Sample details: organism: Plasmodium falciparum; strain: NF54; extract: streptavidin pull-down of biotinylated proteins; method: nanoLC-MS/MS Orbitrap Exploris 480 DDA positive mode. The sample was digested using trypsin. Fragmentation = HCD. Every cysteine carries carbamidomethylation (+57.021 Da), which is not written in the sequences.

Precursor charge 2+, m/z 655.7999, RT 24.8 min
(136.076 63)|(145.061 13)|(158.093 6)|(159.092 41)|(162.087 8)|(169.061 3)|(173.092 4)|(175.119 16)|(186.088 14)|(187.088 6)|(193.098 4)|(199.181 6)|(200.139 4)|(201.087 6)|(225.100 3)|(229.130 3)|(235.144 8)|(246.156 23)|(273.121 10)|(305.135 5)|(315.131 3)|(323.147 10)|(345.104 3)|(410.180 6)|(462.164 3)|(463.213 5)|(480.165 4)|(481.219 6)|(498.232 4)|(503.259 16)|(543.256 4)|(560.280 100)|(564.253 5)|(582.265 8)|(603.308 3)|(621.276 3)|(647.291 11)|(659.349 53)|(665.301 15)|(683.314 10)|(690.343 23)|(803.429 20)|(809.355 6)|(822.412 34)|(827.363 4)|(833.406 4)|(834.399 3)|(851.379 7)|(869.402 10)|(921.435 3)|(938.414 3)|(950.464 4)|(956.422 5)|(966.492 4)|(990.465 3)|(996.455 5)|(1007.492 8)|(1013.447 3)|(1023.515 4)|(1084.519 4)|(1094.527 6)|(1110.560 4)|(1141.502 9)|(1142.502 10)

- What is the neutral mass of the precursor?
  First m/z − 1.00728, then × 2: 1309.585 Da.

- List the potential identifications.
  DGDGYISADELR
Est. probability: 0.99

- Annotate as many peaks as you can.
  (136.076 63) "imm. Y"|(145.061 13) "a2"|(158.093 6) "y1-NH3"|(159.092 41) "?"|(162.087 8) "?"|(169.061 3) "?"|(173.092 4) "?"|(175.119 16) "y1"|(186.088 14) "?"|(187.088 6) "?"|(193.098 4) "?"|(199.181 6) "?"|(200.139 4) "?"|(201.087 6) "?"|(225.100 3) "?"|(229.130 3) "?"|(235.144 8) "?"|(246.156 23) "?"|(273.121 10) "?"|(305.135 5) "?"|(315.131 3) "?"|(323.147 10) "?"|(345.104 3) "b4"|(410.180 6) "?"|(462.164 3) "?"|(463.213 5) "?"|(480.165 4) "?"|(481.219 6) "?"|(498.232 4) "?"|(503.259 16) "y9-H2O²⁺"|(543.256 4) "?"|(560.280 100) "?"|(564.253 5) "?"|(582.265 8) "?"|(603.308 3) "y5"|(621.276 3) "?"|(647.291 11) "parent-NH3²⁺"|(659.349 53) "?"|(665.301 15) "?"|(683.314 10) "?"|(690.343 23) "y6"|(803.429 20) "y7"|(809.355 6) "?"|(822.412 34) "?"|(827.363 4) "?"|(833.406 4) "?"|(834.399 3) "?"|(851.379 7) "?"|(869.402 10) "?"|(921.435 3) "?"|(938.414 3) "?"|(950.464 4) "?"|(956.422 5) "?"|(966.492 4) "y8"|(990.465 3) "?"|(996.455 5) "?"|(1007.492 8) "?"|(1013.447 3) "?"|(1023.515 4) "y9"|(1084.519 4) "?"|(1094.527 6) "?"|(1110.560 4) "?"|(1141.502 9) "?"|(1142.502 10) "?"
Probably mixed in: NAHSATTWSGQYVGGAEAR, 3+, precursor 654.98. Ions: b2 = 186.09, y2 = 246.16, b3 = 323.15, b4 = 410.18, b5 = 481.22, y6 = 560.28, b6 = 582.27, y7 = 659.35, b7 = 683.31, y8 = 822.41, b9 = 956.42, y10 = 1007.49, b10 = 1013.45, y11 = 1094.53, b11 = 1141.50